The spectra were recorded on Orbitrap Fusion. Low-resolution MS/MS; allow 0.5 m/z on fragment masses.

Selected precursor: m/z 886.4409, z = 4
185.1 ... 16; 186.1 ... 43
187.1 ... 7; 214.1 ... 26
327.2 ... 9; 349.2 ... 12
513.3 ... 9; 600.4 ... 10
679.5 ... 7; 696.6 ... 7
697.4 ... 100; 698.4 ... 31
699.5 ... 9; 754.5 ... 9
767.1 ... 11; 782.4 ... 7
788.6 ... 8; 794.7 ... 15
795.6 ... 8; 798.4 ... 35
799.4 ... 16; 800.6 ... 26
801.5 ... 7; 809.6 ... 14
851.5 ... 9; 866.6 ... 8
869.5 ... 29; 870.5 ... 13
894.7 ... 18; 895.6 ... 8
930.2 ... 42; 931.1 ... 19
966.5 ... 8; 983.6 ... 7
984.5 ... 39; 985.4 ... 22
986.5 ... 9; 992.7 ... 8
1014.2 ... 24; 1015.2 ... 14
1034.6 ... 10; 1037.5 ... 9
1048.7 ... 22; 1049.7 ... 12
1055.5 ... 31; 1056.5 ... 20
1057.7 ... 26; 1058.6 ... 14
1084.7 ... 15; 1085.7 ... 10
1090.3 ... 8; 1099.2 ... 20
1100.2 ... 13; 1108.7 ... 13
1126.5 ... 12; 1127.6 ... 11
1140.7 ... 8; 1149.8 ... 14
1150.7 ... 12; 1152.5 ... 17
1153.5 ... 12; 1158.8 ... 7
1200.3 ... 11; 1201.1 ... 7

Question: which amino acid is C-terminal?
Arginine, written R.

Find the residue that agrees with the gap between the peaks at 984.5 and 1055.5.
Gap 71.0: alanine (A), residue mass 71.0.

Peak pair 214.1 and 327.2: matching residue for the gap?
Observed difference: 113.1. Matching residue: leucine or isoleucine (L/I). Residue mass: 113.1.

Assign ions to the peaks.
185.1  y1 +R[Label:13C(6)15N(4)]
513.3  y5
600.4  y6 +S
697.4  y7 +P
349.2  y7(2+)
798.4  y8 +T
869.5  y9 +A
984.5  y10 +D
1055.5  y11 +A
1126.5  y12 +A
214.1  b2 +NV
327.2  b3 +L
782.4  b7
1152.5  b11
809.6  b16(2+)
894.7  b18(2+) +LG
930.2  b19(2+) +A
1014.2  b21(2+) +PA
1057.7  b22(2+) +S
1158.8  b24(2+) +TT
679.5  y7-18
966.5  y10-18
1048.7  b22-18(2+)
1099.2  b23-18(2+)
1149.8  b24-18(2+)
1200.3  b25-18(2+)
186.1  a2
851.5  y9-18 or a8
698.4  y7 iso1
799.4  y8 iso1
870.5  y9 iso1
985.4  y10 iso1
1056.5  y11 iso1
1153.5  b11 iso1

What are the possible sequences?
1. NVLSDSR[Label:13C(6)15N(4)]PAMAPGSSHLGAPASTTTAADATPSGSLAR[Label:13C(6)15N(4)] (secure, 99%)